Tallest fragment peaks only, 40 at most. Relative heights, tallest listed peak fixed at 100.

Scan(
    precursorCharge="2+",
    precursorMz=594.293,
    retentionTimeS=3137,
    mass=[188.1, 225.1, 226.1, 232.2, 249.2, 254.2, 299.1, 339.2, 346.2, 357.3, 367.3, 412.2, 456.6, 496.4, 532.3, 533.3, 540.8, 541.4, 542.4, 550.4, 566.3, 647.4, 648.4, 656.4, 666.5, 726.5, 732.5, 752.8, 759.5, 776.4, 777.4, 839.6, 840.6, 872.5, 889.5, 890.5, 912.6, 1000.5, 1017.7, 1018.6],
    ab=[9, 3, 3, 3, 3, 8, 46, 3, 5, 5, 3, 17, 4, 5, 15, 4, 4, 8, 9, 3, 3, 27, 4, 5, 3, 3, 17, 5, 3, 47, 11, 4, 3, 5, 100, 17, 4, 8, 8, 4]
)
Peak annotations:
232.2  y2 +GR
346.2  y3 +N
532.3  y4 +W
647.4  y5 +D
776.4  y6 +E
889.5  y7 +L
299.1  b2 +(cam)-IQ
412.2  b3 +L
541.4  b4 +E
656.4  b5 +D
872.5  y7-NH3
1000.5  y8-NH3
533.3  y4+i
648.4  y5+i
777.4  y6+i
890.5  y7+i
Peptide: (cam)-IQLEDWNGR (confidence 85%) / none of these (confidence 15%)
Elemental formula: C51H78N16O17
Calculated monoisotopic mass: 1186.5731 Da
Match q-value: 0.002
Order not fixed by the main ion series: I1-Q2, G8-R9

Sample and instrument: Organism(s): Ovis aries. The study examines how chronic oral bisphenol S exposure (0 or 50 µg/kg/day) affects the granulosa cell proteome of ewes on restricted or well-fed diets, in a 2x2 design with 4 pooled biological replicates per group. Sample conditions: strain: Ile-de-France; material: granulosa cells from preovulatory follicles; fraction: gel band 4. Digestion of the proteins employed trypsin. Recorded on LTQ Orbitrap Velos. Fragment m/z values are accurate only to about 0.5.